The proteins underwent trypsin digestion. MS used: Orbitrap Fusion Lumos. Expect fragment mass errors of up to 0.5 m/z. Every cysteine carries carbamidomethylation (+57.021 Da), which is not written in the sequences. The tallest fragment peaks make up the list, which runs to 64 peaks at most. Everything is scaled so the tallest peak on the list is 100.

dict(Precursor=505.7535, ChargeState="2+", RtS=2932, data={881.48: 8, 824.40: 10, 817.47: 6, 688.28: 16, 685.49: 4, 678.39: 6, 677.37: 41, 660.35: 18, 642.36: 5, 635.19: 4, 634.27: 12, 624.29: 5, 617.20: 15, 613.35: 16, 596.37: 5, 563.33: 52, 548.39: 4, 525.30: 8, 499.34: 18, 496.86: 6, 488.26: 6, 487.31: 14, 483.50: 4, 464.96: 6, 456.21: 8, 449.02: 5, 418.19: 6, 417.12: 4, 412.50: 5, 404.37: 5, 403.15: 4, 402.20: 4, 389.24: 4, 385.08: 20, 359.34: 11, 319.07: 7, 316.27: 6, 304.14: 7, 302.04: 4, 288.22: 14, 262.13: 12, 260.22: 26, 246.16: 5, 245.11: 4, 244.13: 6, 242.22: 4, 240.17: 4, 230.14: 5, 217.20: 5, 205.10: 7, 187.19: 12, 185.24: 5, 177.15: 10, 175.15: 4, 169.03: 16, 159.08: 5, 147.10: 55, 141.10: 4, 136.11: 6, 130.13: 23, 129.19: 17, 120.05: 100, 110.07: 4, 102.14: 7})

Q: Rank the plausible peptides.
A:
* EGFNGM[Oxidation]VIK (confidence 99%)

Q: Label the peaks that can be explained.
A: 120.05 is imm F, 147.10 is y1, 563.33 is y5, 677.37 is y6, 260.22 is y2, 130.13 is y1-NH3, 660.35 is y6-NH3, 129.19 is y1-H2O, 169.03 is b2-H2O, 187.19 is b2, 634.27 is b6-H2O, 359.34 is y3, 824.40 is y7, 881.48 is y8, 102.14 is a1, 316.27 is b3-H2O, 678.39 is y6 M+1, 496.86 is p-H2O 2+, 159.08 is a2, 624.29 is a6, 242.22 is y2-H2O

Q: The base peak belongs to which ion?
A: What appears at m/z 120.05 is imm F, namely the immonium ion of phenylalanine.

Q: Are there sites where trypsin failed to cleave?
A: Missed sites: 0.

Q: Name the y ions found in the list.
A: y1, y2, y3, y5, y6, y7 and y8.

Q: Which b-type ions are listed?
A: b2.